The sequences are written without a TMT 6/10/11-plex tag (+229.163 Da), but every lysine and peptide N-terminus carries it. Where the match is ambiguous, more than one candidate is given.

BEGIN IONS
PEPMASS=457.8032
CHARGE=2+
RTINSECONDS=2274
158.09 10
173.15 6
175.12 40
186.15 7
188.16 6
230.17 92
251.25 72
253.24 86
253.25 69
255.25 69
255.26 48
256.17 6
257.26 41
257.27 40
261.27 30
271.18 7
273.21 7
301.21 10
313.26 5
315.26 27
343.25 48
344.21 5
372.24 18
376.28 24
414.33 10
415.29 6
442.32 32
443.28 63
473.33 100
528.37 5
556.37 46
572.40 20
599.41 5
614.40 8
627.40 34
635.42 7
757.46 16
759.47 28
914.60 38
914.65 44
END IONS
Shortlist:
  AAALALR 0.99
Modifications: only the fixed ones
Monoisotopic mass: 913.5912 Da
Explained intensity: 32%
Backbone bonds with an ion: 6 of 6
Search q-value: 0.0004
From protein: Acetyltransferase component of pyruvate dehydrogenase complex (KIW84_045811, A0A9D5AXP6)
Residues: 383-389
Measured neutral mass: 913.592 Da
Marked peaks:
ion	m/z
y1-17	158.09
y1	175.12
tag ion	230.17
int. AAL	256.17
y2-17	271.18
a1	273.21
b1	301.21
b2	372.24
a3	415.29
b3	443.28
a4	528.37
b4	556.37
a5	599.41
y6	614.40
b5	627.40
parent	914.60

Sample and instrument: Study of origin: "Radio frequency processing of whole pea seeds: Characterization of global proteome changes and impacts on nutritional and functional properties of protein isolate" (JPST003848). Organism(s): Lathyrus oleraceus subsp. oleraceus. The sample: material: seed protein isolate. Peptides were generated by digestion with trypsin. Tandem mass spectra were obtained on Q Exactive.